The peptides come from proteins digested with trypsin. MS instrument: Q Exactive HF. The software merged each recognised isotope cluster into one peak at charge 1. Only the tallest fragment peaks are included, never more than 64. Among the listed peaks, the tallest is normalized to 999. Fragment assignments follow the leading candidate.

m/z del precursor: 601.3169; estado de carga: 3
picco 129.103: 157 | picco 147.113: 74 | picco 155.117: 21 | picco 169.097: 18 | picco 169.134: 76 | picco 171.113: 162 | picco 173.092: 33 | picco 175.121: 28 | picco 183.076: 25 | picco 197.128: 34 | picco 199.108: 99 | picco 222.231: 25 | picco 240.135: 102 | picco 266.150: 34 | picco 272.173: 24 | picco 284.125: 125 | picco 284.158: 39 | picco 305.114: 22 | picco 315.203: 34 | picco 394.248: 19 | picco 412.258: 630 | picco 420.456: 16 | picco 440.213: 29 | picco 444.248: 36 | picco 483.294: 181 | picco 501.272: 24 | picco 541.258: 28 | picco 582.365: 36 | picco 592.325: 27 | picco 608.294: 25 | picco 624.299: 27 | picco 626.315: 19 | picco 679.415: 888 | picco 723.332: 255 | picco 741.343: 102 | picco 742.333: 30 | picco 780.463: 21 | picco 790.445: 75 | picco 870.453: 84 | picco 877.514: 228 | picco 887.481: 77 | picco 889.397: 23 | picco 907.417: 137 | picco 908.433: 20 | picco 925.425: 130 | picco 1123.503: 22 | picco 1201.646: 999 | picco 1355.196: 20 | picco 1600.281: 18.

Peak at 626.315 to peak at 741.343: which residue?
Delta = 115.028; match: aspartate (D) (residue mass 115.027).

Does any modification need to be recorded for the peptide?
No modifications to list.

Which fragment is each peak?
129.103: y1-H2O+
147.113: y1+
169.097: int PA
169.134: int PV-CO
171.113: int VA
173.092: a2+
183.076: b2-H2O+
197.128: int PV
199.108: int PT
266.150: int APP
284.125: int PAD
315.203: y3+
394.248: y4-H2O+
412.258: y4+
440.213: b4-H2O+
483.294: y5+
582.365: y6+
626.315: b6+
679.415: y7+
723.332: b7-H2O+
741.343: b7+
780.463: y8+
877.514: y9+
907.417: b9-H2O+
925.425: b9+

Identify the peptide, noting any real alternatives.
EAEKPADPSPTPVAPPAK
ID confidence: confident

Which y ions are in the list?
y1, y3, y4, y5, y6, y7, y8 and y9.

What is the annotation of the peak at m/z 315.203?
The annotation at m/z 315.203 is y3+, which stands for the last 3 residues (PAK), charge 1+.

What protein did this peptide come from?
Uncharacterized protein (VDGE_05932, A0A444RZJ4), residues 1370 to 1387; the same sequence is also encoded elsewhere (other genes: 1).

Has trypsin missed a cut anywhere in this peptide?
There are none.